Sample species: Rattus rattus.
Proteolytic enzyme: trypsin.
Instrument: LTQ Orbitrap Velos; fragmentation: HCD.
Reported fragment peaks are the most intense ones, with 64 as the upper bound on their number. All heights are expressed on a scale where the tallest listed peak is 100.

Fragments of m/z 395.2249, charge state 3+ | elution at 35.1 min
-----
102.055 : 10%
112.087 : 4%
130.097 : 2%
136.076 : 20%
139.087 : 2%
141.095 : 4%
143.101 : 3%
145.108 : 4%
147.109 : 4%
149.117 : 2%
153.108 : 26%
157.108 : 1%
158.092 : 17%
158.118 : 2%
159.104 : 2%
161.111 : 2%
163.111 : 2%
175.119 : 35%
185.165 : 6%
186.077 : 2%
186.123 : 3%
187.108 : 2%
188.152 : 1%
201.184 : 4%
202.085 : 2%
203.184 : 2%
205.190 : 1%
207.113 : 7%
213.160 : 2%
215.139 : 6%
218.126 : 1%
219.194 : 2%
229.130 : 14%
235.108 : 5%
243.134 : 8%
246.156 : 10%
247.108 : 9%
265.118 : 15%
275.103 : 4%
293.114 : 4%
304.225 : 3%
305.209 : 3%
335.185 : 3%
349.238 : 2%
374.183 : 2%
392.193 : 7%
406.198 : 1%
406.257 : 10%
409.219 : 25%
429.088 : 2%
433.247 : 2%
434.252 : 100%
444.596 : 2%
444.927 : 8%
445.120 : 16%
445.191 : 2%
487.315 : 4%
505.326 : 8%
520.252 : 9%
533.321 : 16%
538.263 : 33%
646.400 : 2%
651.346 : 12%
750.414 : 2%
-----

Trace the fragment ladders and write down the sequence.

Neutral precursor mass: 1182.653 Da, from m/z 395.2249 at charge 3+.

y ladder, starting at 19.018 for water plus a proton, read from the C-terminus:
y1 175.119: +156.101 = R
y2 246.156: +71.037 = A
y3 409.219: +163.063 = Y
y4 538.263: +129.044 = E
y5 651.346: +113.083 = L/I
y6 750.414: +99.068 = V
The gap from the last y ion to the whole peptide (MH+) is 433.25, which corresponds to E with the terminal +304.21

Starting from a proton (1.007), the b series reads from the N-terminus:
b1 434.252: +433.245 = E with the terminal +304.21
b2 533.321: +99.069 = V

The match is [iTRAQ8plex]-EVIEYAR (calculated mass 1182.655 Da). Telling L from I takes more than these masses.

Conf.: near certain
Peak annotations: 102.055 -> imm. E, 112.087 -> imm. R-NH3, 136.076 -> imm. Y, 157.108 -> y1-H2O+, 158.092 -> y1-NH3+, 175.119 -> y1+, 185.165 -> VI-CO internal, 207.113 -> YA-CO internal, 213.160 -> VI internal, 215.139 -> IE-CO internal, 229.130 -> y2-NH3+, 235.108 -> YA internal, 243.134 -> IE internal, 246.156 -> y2+, 265.118 -> EY-CO internal, 275.103 -> EY-H2O internal, 293.114 -> EY internal, 305.209 -> tag ion, 392.193 -> y3-NH3+, 406.198 -> IEY internal, 406.257 -> a1+, 409.219 -> y3+, 434.252 -> b1+, 505.326 -> a2+, 520.252 -> y4-H2O+, 533.321 -> b2+, 538.263 -> y4+, 651.346 -> y5+, 750.414 -> y6+